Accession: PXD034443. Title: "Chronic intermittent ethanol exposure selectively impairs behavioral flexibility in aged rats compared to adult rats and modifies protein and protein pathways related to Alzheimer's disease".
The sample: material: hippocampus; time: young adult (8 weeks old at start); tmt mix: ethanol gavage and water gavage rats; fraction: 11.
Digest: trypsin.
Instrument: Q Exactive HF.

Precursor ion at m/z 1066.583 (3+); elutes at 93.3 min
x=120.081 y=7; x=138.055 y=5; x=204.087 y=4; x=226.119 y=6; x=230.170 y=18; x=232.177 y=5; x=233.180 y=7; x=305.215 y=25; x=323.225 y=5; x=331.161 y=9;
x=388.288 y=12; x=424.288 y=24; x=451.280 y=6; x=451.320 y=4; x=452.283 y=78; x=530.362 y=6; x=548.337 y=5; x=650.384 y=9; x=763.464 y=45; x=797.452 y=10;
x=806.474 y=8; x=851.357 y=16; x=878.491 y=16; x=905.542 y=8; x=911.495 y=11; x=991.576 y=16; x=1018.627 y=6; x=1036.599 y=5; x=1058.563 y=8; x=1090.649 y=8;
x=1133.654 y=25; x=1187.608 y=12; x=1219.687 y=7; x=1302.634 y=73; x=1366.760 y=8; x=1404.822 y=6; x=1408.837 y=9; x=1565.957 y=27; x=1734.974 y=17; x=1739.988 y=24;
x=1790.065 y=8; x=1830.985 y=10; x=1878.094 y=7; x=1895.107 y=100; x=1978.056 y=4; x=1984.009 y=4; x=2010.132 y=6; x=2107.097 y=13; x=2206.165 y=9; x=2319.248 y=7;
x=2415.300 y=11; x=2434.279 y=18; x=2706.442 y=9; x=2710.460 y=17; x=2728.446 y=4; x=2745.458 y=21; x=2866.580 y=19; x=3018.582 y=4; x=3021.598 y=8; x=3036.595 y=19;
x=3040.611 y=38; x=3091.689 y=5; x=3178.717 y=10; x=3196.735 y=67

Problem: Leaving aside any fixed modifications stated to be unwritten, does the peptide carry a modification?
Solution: Yes, this peptide carries a TMTpro tag on the N-terminus, a TMTpro tag on K10 and a TMTpro tag on K16.

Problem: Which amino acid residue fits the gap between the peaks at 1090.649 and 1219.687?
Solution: gap=129.038; residue=glutamate (E); residue mass=129.043

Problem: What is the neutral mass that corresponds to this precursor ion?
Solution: 3196.727 Da, obtained as 3 × (m/z − 1.00728).

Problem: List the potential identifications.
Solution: (+304.21)-FPTFNFEDPK(+304.21)FEVLDK(+304.21)PQS
P(correct): 0.99
Alternatives: n/a

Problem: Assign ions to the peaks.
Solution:
imm F 120.08
cleaved tag 305.22
y3+ 331.16
a1+ 424.29
b1+ 452.28
b3+ 650.38
y4+ 763.46
b4+ 797.45
int PK(+304.21)FE 806.47
y5+ 878.49
int PK(+304.21)FEV 905.54
b5+ 911.50
y6+ 991.58
int PK(+304.21)FEVL 1018.63
b6+ 1058.56
y7+ 1090.65
b7+ 1187.61
y8+ 1219.69
b8+ 1302.63
y9+ 1366.76
y11-H2O+ 1878.09
y18-H2O+ 2728.45